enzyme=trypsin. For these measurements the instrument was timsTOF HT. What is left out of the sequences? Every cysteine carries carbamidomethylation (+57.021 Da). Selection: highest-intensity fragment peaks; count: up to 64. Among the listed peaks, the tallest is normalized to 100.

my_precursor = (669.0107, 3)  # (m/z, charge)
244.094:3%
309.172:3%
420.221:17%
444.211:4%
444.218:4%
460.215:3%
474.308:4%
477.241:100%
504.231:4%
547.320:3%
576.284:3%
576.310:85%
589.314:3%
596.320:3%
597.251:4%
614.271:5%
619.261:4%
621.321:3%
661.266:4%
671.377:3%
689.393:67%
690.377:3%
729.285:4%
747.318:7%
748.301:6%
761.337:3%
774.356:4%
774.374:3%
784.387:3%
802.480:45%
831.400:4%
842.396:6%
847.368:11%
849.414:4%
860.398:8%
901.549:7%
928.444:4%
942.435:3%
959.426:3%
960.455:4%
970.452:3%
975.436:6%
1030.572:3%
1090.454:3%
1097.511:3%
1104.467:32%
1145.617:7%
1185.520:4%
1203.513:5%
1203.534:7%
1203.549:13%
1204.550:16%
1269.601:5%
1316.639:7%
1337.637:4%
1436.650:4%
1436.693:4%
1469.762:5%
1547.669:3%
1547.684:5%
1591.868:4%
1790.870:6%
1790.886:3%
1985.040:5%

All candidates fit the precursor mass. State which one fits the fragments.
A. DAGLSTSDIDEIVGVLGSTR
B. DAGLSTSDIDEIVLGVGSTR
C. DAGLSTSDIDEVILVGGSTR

Candidate C, DAGLSTSDIDEVILVGGSTR. Matched fragment ions of the b and y series: 12 for A, 13 for B and 15 for C.

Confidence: 0.99
Assignments:
  244.094 b3
  420.221 y4
  444.211 b5
  460.215 y5-NH3
  477.241 y5
  576.310 y6
  614.271 b7-H2O
  671.377 y7-H2O
  689.393 y7
  747.318 b8
  802.480 y8
  842.396 b9-H2O
  860.398 b9
  901.549 y9
  975.436 b10
  1104.467 b11
  1145.617 y11
  1185.520 b12-H2O
  1203.534 b12
  1316.639 b13